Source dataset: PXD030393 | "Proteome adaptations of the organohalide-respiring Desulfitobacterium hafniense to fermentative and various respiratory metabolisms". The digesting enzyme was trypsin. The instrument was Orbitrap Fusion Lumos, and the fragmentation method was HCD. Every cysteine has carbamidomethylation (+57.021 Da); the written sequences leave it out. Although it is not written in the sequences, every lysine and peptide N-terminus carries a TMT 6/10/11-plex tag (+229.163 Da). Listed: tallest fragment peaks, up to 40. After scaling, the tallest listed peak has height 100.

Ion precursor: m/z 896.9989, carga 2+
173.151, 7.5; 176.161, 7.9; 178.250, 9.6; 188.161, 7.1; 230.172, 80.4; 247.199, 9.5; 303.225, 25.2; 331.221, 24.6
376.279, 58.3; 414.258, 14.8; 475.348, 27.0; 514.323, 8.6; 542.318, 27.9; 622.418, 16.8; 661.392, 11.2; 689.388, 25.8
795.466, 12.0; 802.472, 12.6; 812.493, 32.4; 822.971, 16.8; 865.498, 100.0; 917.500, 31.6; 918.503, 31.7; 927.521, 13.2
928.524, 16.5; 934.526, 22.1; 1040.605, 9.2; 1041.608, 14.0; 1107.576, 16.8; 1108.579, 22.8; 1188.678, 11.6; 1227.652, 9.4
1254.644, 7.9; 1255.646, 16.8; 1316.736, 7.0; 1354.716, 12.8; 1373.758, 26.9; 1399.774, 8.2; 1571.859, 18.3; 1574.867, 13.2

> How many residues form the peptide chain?
Residues: 10.

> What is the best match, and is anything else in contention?
TM[+15.9949]QFLDW[+3.9949]FVK
Confidence: fairly high

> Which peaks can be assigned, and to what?
230.172 [intact tag] | 303.225 [a1] | 331.221 [b1] | 376.279 [y1] | 414.258 [b2-CH4SO] | 475.348 [y2] | 542.318 [b3-CH4SO] | 622.418 [y3] | 689.388 [b4-CH4SO] | 795.466 [y4-NH3] | 802.472 [b5-CH4SO] | 812.493 [y4] | 917.500 [b6-CH4SO] | 918.503 [b6-CH4SO iso1] | 927.521 [y5] | 1040.605 [y6] | 1107.576 [b7-CH4SO] | 1108.579 [b7-CH4SO iso1] | 1254.644 [b8-CH4SO]

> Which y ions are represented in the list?
y1, y2, y3, y4, y5 and y6.

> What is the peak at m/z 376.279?
What appears at m/z 376.279 is y1, namely the last residue (K), charge 1+.